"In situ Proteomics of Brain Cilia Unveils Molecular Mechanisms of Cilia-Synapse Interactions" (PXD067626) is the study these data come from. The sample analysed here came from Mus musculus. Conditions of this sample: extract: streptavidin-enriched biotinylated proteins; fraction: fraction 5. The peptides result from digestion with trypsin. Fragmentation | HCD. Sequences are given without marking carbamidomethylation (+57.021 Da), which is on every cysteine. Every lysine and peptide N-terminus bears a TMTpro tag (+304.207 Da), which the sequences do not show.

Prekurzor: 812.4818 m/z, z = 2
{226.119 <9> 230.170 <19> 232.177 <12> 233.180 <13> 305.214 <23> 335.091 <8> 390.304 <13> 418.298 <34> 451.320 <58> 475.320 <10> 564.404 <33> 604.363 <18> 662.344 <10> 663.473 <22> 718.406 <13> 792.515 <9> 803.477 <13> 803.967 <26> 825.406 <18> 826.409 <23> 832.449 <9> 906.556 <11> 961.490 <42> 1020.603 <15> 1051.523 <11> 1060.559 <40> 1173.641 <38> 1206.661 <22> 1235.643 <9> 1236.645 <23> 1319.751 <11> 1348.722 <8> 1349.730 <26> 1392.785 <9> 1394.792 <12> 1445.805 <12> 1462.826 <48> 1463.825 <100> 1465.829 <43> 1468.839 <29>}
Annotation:
mz,ion
305.214,intact tag
390.304,a1
418.298,b1
451.320,y1
475.320,b2
564.404,y2
604.363,b3
663.473,y3
718.406,b4
792.515,y4
803.477,prec-H2O^2
803.967,prec-NH3^2
832.449,b5
906.556,y5
961.490,b6
1020.603,y6
1060.559,b7
1173.641,b8
1206.661,y8
Proposed peptide: LGENNEVLK (firm)
PTMs: only the fixed ones
Elemental formula: C59[13C]14H124N14[15N]4O22
Termini: one end was not made by the enzyme